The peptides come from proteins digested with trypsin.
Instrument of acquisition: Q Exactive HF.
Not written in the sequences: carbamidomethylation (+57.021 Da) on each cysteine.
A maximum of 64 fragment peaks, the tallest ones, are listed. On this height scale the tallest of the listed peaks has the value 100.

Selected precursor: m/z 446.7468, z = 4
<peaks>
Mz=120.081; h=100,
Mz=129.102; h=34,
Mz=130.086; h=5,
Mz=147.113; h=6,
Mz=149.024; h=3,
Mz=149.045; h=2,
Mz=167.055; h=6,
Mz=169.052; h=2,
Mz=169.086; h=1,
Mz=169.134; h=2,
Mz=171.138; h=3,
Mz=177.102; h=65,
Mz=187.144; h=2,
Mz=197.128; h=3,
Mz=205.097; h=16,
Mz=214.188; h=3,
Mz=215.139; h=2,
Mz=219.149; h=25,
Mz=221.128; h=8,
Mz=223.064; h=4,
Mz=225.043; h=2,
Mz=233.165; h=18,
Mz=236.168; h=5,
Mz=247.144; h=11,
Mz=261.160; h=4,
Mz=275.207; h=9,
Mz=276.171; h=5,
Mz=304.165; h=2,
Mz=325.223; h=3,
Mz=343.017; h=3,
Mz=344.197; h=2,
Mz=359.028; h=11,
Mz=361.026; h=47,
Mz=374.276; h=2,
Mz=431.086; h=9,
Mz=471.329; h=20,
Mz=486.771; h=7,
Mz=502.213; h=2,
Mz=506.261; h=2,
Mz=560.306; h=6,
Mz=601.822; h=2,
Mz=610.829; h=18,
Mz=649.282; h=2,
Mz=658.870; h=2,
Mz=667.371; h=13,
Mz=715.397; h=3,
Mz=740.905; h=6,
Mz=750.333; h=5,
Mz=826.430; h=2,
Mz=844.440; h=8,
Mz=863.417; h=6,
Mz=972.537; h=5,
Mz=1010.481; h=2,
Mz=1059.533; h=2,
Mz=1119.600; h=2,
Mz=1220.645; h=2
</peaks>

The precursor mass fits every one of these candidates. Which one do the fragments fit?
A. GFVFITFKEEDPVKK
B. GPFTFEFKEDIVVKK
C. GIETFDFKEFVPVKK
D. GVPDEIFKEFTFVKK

A, peptide GFVFITFKEEDPVKK.

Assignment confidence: 0.99
Fragment annotation: 147.113 y1, 275.207 y2, 374.276 y3, 471.329 y4, 236.168 y4++, 715.397 y6, 844.440 y7, 972.537 y8, 486.771 y8++, 1119.600 y9, 560.306 y9++, 1220.645 y10, 610.829 y10++, 667.371 y11++, 740.905 y12++, 205.097 b2, 304.165 b3, 129.102 y1-H2O, 130.086 y1-NH3, 826.430 y7-H2O, 601.822 y10-H2O++, 177.102 a2, 276.171 a3, 169.134 internal PV-CO, 187.144 internal IT-CO, 197.128 internal PV, 215.139 internal IT, 219.149 internal FV-CO, 233.165 internal FI-CO, 247.144 internal FV, 261.160 internal FI, 325.223 internal PVK, 502.213 internal KEED, 506.261 internal TFKE, 120.081 immonium F